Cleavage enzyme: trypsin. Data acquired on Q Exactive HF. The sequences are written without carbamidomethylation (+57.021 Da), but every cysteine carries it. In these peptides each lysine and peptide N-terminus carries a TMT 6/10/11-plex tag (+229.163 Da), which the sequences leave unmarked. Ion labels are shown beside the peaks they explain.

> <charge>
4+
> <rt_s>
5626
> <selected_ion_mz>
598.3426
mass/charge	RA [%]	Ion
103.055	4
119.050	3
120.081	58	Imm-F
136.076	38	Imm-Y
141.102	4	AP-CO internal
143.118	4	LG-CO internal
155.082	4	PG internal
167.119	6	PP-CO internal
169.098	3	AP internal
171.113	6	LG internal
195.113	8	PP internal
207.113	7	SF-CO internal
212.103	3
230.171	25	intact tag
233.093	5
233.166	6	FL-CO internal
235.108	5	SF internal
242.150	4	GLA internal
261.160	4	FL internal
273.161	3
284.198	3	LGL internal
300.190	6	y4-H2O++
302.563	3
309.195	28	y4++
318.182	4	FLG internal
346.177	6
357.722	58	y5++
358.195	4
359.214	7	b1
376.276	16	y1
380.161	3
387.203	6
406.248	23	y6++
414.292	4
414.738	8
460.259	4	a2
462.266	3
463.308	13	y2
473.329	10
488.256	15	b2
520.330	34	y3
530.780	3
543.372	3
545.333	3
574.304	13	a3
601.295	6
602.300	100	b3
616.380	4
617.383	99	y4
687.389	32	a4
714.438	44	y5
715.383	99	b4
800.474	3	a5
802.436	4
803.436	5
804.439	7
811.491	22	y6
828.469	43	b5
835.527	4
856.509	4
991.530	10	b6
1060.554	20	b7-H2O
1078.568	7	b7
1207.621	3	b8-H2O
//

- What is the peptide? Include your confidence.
  EENIIYSFLGLAPPPGSK (confidence 99%)

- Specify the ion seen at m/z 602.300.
  The signal at m/z 602.300 corresponds to b3, namely the first 3 residues (EEN), charge 1+.